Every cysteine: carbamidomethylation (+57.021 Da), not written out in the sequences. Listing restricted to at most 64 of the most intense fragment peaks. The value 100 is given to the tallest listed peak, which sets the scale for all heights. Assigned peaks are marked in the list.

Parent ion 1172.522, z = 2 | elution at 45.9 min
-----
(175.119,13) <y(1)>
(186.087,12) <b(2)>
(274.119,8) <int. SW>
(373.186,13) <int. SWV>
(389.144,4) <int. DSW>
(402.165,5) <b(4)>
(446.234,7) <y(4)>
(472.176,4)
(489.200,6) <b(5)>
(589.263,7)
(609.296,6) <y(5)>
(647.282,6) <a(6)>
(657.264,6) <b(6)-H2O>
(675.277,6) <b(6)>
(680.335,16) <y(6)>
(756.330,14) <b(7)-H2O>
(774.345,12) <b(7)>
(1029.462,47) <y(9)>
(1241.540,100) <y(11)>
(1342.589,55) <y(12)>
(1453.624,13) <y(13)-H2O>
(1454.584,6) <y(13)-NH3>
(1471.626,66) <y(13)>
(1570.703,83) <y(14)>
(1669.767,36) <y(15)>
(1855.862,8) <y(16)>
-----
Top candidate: GQTDSWVVETPDGYEAYAAER
Posterior probability: 99%
Modified residues: none
Formula: C102H146N26O38
Calculated monoisotopic mass: 2343.0291 Da
Matched intensity: 98%
Bond coverage: 13 of 20
Species: Caulobacter vibrioides
Neutral mass: 2343.029 Da

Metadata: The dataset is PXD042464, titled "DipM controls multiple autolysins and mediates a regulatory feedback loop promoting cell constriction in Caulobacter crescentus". Biological source: Caulobacter vibrioides. enzyme=trypsin. The mass spectrometer used was Q Exactive Plus, with HCD as the fragmentation method.